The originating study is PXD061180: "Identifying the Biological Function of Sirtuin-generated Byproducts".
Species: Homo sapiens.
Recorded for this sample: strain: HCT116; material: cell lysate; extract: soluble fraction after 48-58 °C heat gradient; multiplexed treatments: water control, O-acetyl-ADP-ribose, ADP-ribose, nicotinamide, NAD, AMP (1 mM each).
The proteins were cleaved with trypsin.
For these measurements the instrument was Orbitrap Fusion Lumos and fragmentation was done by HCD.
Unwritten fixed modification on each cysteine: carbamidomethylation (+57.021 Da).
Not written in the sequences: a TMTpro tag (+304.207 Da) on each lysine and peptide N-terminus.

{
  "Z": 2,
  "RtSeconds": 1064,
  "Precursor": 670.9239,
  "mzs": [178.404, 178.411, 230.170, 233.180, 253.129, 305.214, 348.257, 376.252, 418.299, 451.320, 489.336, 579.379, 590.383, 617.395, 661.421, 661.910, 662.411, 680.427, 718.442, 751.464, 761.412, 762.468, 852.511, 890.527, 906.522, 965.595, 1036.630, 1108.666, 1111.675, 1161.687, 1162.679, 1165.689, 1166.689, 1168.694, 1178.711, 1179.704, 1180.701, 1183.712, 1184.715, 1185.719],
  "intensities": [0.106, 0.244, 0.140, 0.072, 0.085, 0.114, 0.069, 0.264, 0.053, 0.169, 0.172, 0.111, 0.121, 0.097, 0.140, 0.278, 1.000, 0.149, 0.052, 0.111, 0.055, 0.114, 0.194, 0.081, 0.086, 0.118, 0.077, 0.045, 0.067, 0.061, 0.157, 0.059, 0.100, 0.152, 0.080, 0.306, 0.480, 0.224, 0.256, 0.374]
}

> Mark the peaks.
451.320 [y1 +K], 579.379 [y3 +GA], 680.427 [y4 +T], 751.464 [y5 +A], 852.511 [y6 +T], 418.299 [b1 +L], 489.336 [b2 +A], 590.383 [b3 +T], 661.421 [b4 +A], 762.468 [b5 +T], 890.527 [b7 +GA], 906.522 [y7-NH3], 662.411 [p-NH3 2+], 305.214 [whole tag]

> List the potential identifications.
LATATGAK (99%)

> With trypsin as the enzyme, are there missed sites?
None present.

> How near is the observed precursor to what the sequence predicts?
Taking 670.9233 as the calculated m/z, the error equals +0.9 ppm.